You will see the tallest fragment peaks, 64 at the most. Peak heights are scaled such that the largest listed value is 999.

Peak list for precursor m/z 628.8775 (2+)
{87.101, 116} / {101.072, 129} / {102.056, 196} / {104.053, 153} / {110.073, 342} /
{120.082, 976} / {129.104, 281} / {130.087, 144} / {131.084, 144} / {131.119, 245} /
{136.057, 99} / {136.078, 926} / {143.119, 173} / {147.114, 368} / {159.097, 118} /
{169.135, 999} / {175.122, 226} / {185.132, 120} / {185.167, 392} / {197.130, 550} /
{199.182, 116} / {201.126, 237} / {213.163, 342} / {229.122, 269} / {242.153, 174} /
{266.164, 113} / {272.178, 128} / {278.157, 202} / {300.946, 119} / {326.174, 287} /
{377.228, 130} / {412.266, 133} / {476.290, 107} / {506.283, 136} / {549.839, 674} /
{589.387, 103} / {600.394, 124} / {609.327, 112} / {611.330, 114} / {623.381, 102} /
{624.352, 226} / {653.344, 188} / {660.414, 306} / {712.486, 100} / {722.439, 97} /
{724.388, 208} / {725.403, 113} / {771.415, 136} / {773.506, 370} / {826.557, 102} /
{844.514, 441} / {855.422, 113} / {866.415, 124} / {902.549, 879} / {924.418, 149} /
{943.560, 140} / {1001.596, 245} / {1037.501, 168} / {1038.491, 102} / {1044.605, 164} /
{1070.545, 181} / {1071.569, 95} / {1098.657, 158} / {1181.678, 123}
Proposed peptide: ASPVELALVVMK, near certain, 99%
Calculated monoisotopic mass: 1255.7210 Da; Precursor mass error: +15.5 ppm; Intensity explained: 32%; Backbone bonds with an ion: 10 of 11; Protein match: UDP-glucose:glycoprotein glucosyltransferase 1 (UGGT1, Q9NYU2); Protein positions: 336-347; Species: Homo sapiens; Termini: one end was not made by the enzyme; Order taken from the database: A1-S2
What each peak is:
147.114 → y1
278.157 → y2
377.228 → y3
476.290 → y4
589.387 → y5
660.414 → y6
773.506 → y7
902.549 → y8
1001.596 → y9
1098.657 → y10
549.839 → y10^2+
129.104 → y1-H2O
130.087 → y1-NH3
131.084 → a2
326.174 → PVE internal
623.381 → PVELAL internal
102.056 → Imm-E
104.053 → Imm-M

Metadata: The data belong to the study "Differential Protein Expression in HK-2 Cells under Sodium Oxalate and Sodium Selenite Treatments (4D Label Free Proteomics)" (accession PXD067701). The biological source of the sample is Homo sapiens. The sample: strain: HK-2; material: cells. Digestion enzyme: trypsin. The instrument in this experiment was Q Exactive; ions were fragmented by HCD.